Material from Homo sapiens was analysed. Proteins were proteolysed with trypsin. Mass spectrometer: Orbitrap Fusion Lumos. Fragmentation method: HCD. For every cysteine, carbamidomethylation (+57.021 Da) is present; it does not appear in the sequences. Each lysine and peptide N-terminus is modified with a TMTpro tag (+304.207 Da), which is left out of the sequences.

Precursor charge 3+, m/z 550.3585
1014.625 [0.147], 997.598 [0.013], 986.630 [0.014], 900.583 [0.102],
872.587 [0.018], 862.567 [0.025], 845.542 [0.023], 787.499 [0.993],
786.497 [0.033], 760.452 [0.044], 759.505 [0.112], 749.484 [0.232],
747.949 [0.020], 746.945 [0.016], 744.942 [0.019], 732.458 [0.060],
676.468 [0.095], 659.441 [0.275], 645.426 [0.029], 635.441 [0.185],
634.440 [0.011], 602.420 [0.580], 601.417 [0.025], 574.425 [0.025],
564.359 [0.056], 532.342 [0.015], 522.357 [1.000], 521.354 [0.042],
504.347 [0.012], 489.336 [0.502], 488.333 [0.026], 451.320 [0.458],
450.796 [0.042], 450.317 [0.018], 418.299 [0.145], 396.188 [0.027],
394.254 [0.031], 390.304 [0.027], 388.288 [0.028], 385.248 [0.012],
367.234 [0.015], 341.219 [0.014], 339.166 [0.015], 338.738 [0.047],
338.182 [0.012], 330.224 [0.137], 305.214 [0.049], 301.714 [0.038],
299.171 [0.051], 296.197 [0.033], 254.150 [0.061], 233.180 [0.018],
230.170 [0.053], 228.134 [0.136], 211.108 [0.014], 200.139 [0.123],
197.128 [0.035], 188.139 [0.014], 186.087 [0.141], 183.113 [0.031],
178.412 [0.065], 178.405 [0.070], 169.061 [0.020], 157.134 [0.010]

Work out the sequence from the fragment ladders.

The 3+ precursor ion, m/z 550.3585, has neutral mass 1648.054 Da.

y-ion series, C-terminus onward, starting at 19.018 (water plus a proton):
y1 451.320: +432.302 = K(+304.21)
y2 522.357: +71.037 = A
y3 635.441: +113.084 = L/I
y4 749.484: +114.043 = N
y5 862.567: +113.083 = L/I
From the last y ion up to MH+: 786.49 = a stretch of undetermined residues

b ladder from the N-terminus, baseline proton = 1.007:
b1 418.299: +417.292 = L/I with the terminal +304.21
b2 489.336: +71.037 = A
b3 602.420: +113.084 = L/I
b4 659.441: +57.021 = G
b5 787.499: +128.058 = Q
b6 900.583: +113.084 = L/I
b7 1014.625: +114.042 = N
Last b ion to whole peptide (MH+, less water): 616.43 = a stretch of undetermined residues

With a calculated mass of 1648.053 Da, LALGQINIAK is the matched peptide. The masses do not tell L from I, so that choice is not read from the ladders.

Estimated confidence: 0.99
Peak identities: y1 = 451.320; y2 = 522.357; y3 = 635.441; y4 = 749.484; y5 = 862.567; b1 = 418.299; b2 = 489.336; b3 = 602.420; b4 = 659.441; b5 = 787.499; b6 = 900.583; b7 = 1014.625; y2-18 = 504.347; y4-17 = 732.458; y5-17 = 845.542; b7-17 = 997.598; a1 = 390.304; a3 = 574.425; a5 = 759.505; a6 = 872.587; a7 = 986.630; int(GQ) = 186.087; int(IN-28) = 200.139; int(IN) = 228.134; int(LGQ) = 299.171; int(INI) = 341.219; intact tag = 305.214